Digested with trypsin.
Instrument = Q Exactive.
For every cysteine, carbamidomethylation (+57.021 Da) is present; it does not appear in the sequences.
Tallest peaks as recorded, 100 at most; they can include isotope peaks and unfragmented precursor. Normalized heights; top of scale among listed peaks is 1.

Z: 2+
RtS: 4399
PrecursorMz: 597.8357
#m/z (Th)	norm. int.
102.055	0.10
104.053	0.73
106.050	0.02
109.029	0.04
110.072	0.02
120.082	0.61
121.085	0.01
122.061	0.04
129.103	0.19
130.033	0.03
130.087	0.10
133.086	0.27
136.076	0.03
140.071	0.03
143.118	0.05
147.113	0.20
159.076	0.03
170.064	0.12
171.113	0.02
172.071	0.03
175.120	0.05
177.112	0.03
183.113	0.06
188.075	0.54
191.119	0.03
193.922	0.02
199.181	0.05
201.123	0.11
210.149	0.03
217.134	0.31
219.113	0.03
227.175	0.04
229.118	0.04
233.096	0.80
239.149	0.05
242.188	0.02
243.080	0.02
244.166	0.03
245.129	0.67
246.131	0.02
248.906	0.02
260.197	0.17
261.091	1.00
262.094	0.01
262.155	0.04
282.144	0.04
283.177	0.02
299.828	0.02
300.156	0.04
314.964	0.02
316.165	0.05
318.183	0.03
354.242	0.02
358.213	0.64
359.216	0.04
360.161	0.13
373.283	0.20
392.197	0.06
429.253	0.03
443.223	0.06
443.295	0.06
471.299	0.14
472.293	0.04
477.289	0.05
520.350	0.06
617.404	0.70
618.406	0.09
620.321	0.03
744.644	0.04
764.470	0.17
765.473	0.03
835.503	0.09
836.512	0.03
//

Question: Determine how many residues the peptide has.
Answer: Residues: 10.

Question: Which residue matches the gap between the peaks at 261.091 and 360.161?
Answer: A gap of 99.070 fits valine (V), residue mass 99.068.

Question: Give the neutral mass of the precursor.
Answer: The m/z less the proton mass (1.00728), all multiplied by 2, is 1193.657 Da.

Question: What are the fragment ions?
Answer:
mz,ion
147.11,y1 +K
260.20,y2 +L
373.28,y3 +L
520.35,y4 +F
617.40,y5 +P
764.47,y6 +F
835.50,y7 +A
261.09,b2 +ME
360.16,b3 +V
129.10,y1-H2O
130.09,y1-NH3
242.19,y2-H2O
243.08,b2-H2O
233.10,a2
143.12,int VA-CO
171.11,int VA
191.12,int AF-CO
199.18,int LL-CO
201.12,int EV-CO
217.13,int FP-CO
219.11,int AF
227.18,int LL
229.12,int EV
245.13,int FP
282.14,int EVA-H2O
300.16,int EVA
316.17,int AFP
318.18,int VAF
358.21,int PFL
392.20,int FPF
471.30,int PFLL
102.06,Imm-E
104.05,Imm-M
120.08,Imm-F
121.09,Imm-F isotope
246.13,int FP isotope
262.09,b2 isotope
359.22,int PFL isotope
618.41,y5 isotope
765.47,y6 isotope
836.51,y7 isotope

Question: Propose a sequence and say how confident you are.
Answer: MEVAFPFLLK
How sure: firm, 99%

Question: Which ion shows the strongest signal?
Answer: m/z: 261.091 | Ion: b2 | Description: the first 2 residues (ME), charge 1+

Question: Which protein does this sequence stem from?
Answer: Uncharacterized protein (TPHV1_20046, A0A0B7GSE5, Treponema phagedenis), residues 329 to 338 (not unique: other genes encoding it, 1).

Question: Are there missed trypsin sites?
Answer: Missed cleavages: none.